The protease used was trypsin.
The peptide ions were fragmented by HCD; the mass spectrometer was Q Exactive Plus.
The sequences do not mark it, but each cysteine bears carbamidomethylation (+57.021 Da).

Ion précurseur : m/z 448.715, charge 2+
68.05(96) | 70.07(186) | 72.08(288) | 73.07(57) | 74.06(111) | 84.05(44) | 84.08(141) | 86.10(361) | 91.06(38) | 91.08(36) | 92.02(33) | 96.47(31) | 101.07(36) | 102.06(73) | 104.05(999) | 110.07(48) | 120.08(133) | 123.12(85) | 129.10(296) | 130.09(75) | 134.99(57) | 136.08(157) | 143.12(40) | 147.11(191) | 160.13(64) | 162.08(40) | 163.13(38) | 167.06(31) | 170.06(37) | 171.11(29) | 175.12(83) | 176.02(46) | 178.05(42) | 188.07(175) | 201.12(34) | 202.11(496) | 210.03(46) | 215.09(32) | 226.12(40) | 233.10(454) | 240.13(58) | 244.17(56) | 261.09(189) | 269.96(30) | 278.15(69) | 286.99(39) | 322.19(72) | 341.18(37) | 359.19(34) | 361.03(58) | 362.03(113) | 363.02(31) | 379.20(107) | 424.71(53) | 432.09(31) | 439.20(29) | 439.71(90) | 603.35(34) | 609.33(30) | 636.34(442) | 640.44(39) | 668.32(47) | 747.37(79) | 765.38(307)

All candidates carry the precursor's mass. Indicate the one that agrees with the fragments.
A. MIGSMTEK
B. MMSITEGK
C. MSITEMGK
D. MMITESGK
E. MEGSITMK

E fits best.

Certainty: very strong, 99%
Peaks accounted for: immonium T 74.06; immonium E-H2O 84.05; immonium K-NH3 84.08; immonium L/I 86.10; immonium E 102.06; immonium M 104.05; y1-H2O 129.10; y1-NH3 130.09; y1 147.11; int SI 201.12; a2 233.10; b2 261.09; y2 278.15; int GSIT 359.19; y3 379.20; p-H2O²⁺ 439.71; y6 636.34; y7-H2O 747.37; y7 765.38